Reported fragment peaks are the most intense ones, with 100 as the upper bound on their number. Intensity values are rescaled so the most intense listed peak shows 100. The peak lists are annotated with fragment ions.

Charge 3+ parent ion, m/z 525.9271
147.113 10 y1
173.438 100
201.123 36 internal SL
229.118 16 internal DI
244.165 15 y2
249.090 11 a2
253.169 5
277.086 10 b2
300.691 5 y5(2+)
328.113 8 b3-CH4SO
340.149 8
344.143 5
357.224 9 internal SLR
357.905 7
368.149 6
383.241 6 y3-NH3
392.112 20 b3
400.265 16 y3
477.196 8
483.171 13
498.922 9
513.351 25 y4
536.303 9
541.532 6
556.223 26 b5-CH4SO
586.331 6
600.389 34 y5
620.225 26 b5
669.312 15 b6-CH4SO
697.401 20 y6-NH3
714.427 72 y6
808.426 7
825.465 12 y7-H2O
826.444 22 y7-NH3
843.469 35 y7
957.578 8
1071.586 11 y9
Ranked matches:
1. M(ox)EDIDIENSLRPK - 99%
Mods: oxidation on M1
Formula: C65H110N18O25S
Monoisotopic mass: 1574.7610 Da
Explained intensity: 70%
Backbone bonds with an ion: 11 of 12
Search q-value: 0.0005
Taxon: Clostridioides difficile
Residues whose order the peaks leave open: M1-E2

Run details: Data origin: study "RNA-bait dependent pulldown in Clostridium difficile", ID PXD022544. Organism of origin: Clostridioides difficile 630. Recorded for this sample: strain: 630; material: cell lysate; extract: RNA-bait pull-down eluate (streptavidin beads). Digestion enzyme: trypsin. Mass spectrometer Orbitrap Fusion, fragmentation HCD.